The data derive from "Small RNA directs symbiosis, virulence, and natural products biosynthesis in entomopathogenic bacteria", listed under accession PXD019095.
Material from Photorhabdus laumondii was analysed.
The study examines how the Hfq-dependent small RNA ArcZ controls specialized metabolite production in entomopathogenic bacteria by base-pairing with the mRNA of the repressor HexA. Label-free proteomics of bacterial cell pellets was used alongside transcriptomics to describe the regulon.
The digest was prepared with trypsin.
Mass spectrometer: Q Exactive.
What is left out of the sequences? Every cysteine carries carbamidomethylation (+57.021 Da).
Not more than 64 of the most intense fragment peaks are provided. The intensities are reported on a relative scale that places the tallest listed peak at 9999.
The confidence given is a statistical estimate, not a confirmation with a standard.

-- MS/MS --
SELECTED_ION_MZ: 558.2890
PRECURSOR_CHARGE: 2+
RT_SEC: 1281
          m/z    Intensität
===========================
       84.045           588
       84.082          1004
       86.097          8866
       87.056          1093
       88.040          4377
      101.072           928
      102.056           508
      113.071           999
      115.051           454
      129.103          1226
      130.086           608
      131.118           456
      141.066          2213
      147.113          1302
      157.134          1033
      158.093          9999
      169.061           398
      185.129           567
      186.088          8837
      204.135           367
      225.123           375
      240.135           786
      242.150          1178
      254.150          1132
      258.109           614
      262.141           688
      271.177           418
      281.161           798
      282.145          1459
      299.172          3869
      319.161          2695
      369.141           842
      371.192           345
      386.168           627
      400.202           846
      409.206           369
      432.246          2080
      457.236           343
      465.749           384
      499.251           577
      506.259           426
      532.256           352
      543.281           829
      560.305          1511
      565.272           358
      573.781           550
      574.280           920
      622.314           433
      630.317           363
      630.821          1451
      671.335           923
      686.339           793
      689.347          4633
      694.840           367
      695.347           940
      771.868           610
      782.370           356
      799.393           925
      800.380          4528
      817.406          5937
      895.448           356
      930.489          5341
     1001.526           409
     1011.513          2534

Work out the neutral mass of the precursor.
1114.563 Da, from (m/z − 1.00728) × 2.

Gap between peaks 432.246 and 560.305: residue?
Taking the difference yields 128.059, in agreement with glutamine (Q), residue mass 128.059.

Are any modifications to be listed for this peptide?
The answer is no.

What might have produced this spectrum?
{"NALQEQLGDK": "99%"}

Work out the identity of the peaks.
| m/z | ion |
|---|---|
| 84.045 | E-H2O immonium |
| 84.082 | K-NH3 immonium |
| 86.097 | L/I immonium |
| 87.056 | a1 |
| 88.040 | D immonium |
| 101.072 | Q immonium |
| 102.056 | E immonium |
| 129.103 | y1-H2O |
| 130.086 | y1-NH3 |
| 147.113 | y1 |
| 157.134 | int AL-CO |
| 158.093 | a2 |
| 169.061 | b2-NH3 |
| 185.129 | int AL |
| 186.088 | b2 |
| 242.150 | int LQ |
| 258.109 | int QE |
| 262.141 | y2 |
| 271.177 | a3 |
| 281.161 | b3-H2O |
| 282.145 | b3-NH3 |
| 299.172 | b3 |
| 319.161 | y3 |
| 371.192 | int LQE |
| 386.168 | int QEQ |
| 400.202 | y7-H2O++ |
| 409.206 | y7++ |
| 432.246 | y4 |
| 457.236 | y8-NH3++ |
| 465.749 | y8++ |
| 499.251 | int LQEQ |
| 543.281 | y5-NH3 |
| 560.305 | y5 |
| 671.335 | y6-H2O |
| 689.347 | y6 |
| 799.393 | y7-H2O |
| 800.380 | y7-NH3 |
| 817.406 | y7 |
| 930.489 | y8 |
| 1001.526 | y9 |

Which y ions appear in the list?
y1, y2, y3, y4, y5, y6, y7, y8 and y9.

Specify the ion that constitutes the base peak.
Ion a2 is the peak at m/z 158.093: the first 2 residues (NA), charge 1+, minus CO.

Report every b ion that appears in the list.
b2 and b3.

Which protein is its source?
Periplasmic chaperone PpiD (ppiD, A0A6L9JNT7), residues 64 to 73.